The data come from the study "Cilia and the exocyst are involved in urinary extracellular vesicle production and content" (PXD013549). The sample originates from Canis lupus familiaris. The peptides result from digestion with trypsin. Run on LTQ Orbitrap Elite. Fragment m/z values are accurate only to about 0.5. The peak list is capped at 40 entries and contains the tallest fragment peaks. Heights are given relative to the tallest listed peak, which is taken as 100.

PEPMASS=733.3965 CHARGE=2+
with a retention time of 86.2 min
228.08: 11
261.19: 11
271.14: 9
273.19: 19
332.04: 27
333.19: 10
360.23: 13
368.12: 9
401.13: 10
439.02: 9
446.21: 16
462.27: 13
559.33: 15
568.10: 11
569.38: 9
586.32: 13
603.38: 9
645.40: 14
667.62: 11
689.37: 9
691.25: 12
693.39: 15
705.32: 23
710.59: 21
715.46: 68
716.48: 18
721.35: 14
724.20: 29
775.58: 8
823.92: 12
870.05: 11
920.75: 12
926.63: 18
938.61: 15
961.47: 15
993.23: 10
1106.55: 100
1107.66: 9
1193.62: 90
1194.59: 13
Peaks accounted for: 462.27 = y3, 775.58 = y6, 938.61 = y7, 1106.55 = y9, 1193.62 = y10, 273.19 = b2, 360.23 = b3, 691.25 = b6, 1107.66 = y9 13C, 1194.59 = y10 13C
Possible identities:
#1 [Carbamidomethyl]-SKSPAYTLVWTR: very low
#2 SK[Carbamidomethyl]SPAYTLVWTR: very low
Neutral mass: 1464.778 Da